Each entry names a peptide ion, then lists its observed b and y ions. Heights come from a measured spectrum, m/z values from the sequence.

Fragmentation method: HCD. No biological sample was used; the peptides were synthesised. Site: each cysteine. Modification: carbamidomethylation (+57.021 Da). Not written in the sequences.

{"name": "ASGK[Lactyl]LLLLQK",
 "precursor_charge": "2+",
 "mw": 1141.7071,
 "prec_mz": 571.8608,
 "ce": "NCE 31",
 "ions": {"147.113": [1.000, "y1"],"159.076": [0.424, "b2"],"216.098": [0.038, "b3"],"275.171": [0.369, "y2"],"388.255": [0.335, "y3"],"416.214": [0.224, "b4"],"464.315": [0.062, "y7 2+"],"492.826": [0.028, "y8 2+"],"501.340": [0.480, "y4"],"529.298": [0.098, "b5"],"536.342": [0.022, "y9 2+"],"614.424": [0.551, "y5"],"642.382": [0.119, "b6"],"727.508": [0.885, "y6"],"755.466": [0.135, "b7"],"868.550": [0.006, "b8"],"927.624": [0.097, "y7"],"984.645": [0.158, "y8"],"1071.677": [0.040, "y9"]}}

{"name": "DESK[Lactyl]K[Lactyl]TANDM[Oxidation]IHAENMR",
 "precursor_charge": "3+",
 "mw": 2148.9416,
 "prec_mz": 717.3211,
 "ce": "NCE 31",
 "ions": {"175.119": [0.310, "y1"],"245.077": [0.618, "b2"],"306.159": [0.052, "y2"],"332.109": [0.106, "b3"],"379.174": [0.097, "y6 2+"],"417.198": [0.032, "b6 2+"],"420.202": [0.164, "y3"],"435.716": [0.015, "y7 2+"],"509.234": [0.075, "y8 2+"],"509.738": [0.096, "b8 2+"],"532.225": [0.112, "b4"],"549.245": [0.251, "y4"],"566.747": [0.106, "y9 2+"],"567.251": [0.120, "b9 2+"],"620.282": [0.370, "y5"],"623.769": [0.203, "y10 2+"],"659.287": [0.354, "y11 2+"],"709.811": [1.000, "y12 2+"],"732.341": [0.040, "b5"],"757.341": [0.450, "y6"],"801.359": [0.208, "b13 2+"],"809.869": [0.557, "y13 2+"],"870.425": [0.134, "y7"],"904.426": [0.006, "b7"],"909.927": [0.045, "y14 2+"],"953.443": [0.198, "y15 2+"],"1017.460": [0.049, "y8"],"1018.469": [0.008, "b8"],"1132.487": [0.087, "y9"],"1133.496": [0.016, "b9"],"1246.530": [0.081, "y10"],"1317.567": [0.037, "y11"],"1418.615": [0.041, "y12"],"1618.731": [0.019, "y13"]}}

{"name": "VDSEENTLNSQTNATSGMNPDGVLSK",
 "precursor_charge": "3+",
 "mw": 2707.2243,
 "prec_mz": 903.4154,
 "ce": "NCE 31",
 "ions": {"147.113": [0.327, "y1"],"215.103": [0.321, "b2"],"234.145": [0.440, "y2"],"302.135": [0.092, "b3"],"347.229": [0.585, "y3"],"358.203": [0.187, "y7 2+"],"415.224": [0.085, "y8 2+"],"431.177": [0.221, "b4"],"446.297": [0.075, "y4"],"503.319": [0.356, "y5"],"560.220": [0.157, "b5"],"618.346": [0.020, "y6"],"674.263": [0.070, "b6"],"695.835": [0.027, "y14 2+"],"715.398": [1.000, "y7"],"746.359": [0.006, "y15 2+"],"775.310": [0.089, "b7"],"810.388": [0.025, "y16 2+"],"829.441": [0.463, "y8"],"853.904": [0.108, "y17 2+"],"888.395": [0.094, "b8"],"960.482": [0.212, "y9"],"1002.437": [0.050, "b9"],"1017.503": [0.495, "y10"],"1089.469": [0.110, "b10"],"1104.535": [0.666, "y11"],"1205.583": [0.420, "y12"],"1217.528": [0.063, "b11"],"1247.572": [0.024, "y24 2+"],"1276.620": [0.143, "y13"],"1305.085": [0.057, "y25 2+"],"1390.663": [0.068, "y14"],"1491.711": [0.008, "y15"],"1503.656": [0.022, "b14"]}}

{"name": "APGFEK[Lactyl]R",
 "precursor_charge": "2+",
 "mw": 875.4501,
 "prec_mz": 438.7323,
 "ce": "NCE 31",
 "ions": {"169.097": [0.168, "b2"],"175.119": [0.152, "y1"],"226.119": [0.036, "b3"],"326.177": [0.012, "y4 2+"],"354.687": [0.008, "y5 2+"],"373.187": [0.017, "b4"],"375.235": [0.095, "y2"],"403.214": [1.000, "y6 2+"],"502.230": [0.005, "b5"],"504.278": [0.073, "y3"],"651.346": [0.086, "y4"],"702.346": [0.003, "b6"],"708.367": [0.559, "y5"],"805.420": [0.065, "y6"]}}

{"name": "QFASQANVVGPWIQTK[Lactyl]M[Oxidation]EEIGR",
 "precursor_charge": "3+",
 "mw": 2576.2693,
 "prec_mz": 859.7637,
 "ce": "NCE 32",
 "ions": {"175.119": [1.000, "y1"],"232.140": [0.669, "y2"],"276.134": [0.254, "b2"],"345.224": [0.426, "y3"],"347.171": [0.170, "b3"],"475.734": [0.405, "y7 2+"],"562.262": [0.190, "b5"],"603.310": [0.400, "y5"],"646.829": [0.047, "y10 2+"],"739.869": [0.059, "y11 2+"],"747.342": [0.254, "b7"],"750.345": [0.501, "y6"],"788.395": [0.430, "y12 2+"],"846.410": [0.152, "b8"],"866.440": [0.040, "y14 2+"],"945.479": [0.153, "b9"],"950.461": [0.023, "y7"],"1002.500": [0.292, "b10"],"1008.515": [0.080, "y17 2+"],"1051.509": [0.243, "y8"],"1052.512": [0.255, "b18 2+"],"1099.553": [0.025, "b11"],"1151.578": [0.060, "y20 2+"],"1179.567": [0.598, "y9"],"1292.651": [0.190, "y10"],"1632.805": [0.262, "y13"]}}